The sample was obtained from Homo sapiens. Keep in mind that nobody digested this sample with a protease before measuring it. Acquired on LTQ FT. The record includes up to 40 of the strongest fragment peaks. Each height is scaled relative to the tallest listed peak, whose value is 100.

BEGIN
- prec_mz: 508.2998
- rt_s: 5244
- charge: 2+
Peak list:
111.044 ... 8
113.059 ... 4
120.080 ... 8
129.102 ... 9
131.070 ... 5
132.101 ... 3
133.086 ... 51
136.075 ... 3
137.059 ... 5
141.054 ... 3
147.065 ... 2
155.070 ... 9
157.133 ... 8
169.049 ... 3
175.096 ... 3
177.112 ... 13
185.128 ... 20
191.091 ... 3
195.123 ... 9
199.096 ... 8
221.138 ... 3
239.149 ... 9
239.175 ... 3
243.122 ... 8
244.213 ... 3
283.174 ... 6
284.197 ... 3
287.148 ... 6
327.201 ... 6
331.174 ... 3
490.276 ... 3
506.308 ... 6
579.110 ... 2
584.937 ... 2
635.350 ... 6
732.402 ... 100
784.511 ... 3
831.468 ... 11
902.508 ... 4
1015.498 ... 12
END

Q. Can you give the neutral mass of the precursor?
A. 1014.585 Da, obtained as 2 × (m/z − 1.00728).

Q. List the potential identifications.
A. IAVPEARFL, 99%

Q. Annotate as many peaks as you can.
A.
  120.080 imm(F)
  132.101 y1
  157.133 a2
  185.128 b2
  284.197 b3
  506.308 y4
  635.350 y5
  732.402 y6
  831.468 y7
  902.508 y8

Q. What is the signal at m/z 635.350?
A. The signal at m/z 635.350 is annotated y5: the last 5 residues (EARFL), charge 1+.